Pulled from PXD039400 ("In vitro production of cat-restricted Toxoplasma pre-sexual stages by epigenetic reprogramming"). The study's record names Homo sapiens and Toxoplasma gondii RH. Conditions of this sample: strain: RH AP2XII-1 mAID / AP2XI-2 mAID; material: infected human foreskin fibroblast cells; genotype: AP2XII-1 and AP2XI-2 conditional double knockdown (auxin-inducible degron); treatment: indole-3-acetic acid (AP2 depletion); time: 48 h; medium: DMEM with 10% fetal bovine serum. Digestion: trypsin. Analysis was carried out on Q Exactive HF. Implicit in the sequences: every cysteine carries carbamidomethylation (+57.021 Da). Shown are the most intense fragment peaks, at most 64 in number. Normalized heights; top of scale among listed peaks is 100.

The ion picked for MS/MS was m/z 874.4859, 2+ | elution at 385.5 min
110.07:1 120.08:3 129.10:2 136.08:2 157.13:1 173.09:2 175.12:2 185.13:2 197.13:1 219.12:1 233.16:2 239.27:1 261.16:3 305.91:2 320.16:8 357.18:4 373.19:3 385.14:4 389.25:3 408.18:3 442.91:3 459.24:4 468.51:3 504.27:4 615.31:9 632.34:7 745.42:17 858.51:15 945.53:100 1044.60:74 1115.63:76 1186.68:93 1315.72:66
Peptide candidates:
1. TAFLEAAVSIIQDTLR (99%)
Mods: none | Chemical formula: C78H130N20O25 | Calculated monoisotopic mass: 1746.9516 Da | Precursor error: +3.2 ppm | Bond coverage: 13 of 15 | Protein: Uncharacterized protein (BN1205_034850, V4ZEH0) | Location: 462-477 | Species: Toxoplasma gondii | Precursor neutral mass: 1746.957 Da | Order not fixed by the main ion series: T1-A2, T14-L15
Peak annotations: 120.08 imm. F, 173.09 b2, 175.12 y1, 219.12 internal-AF, 233.16 internal-FL-28, 261.16 internal-FL, 320.16 b3, 357.18 internal-IQD, 389.25 y3, 504.27 y4, 615.31 b6-18, 632.34 y5, 745.42 y6, 858.51 y7, 945.53 y8, 1044.60 y9, 1115.63 y10, 1186.68 y11, 1315.72 y12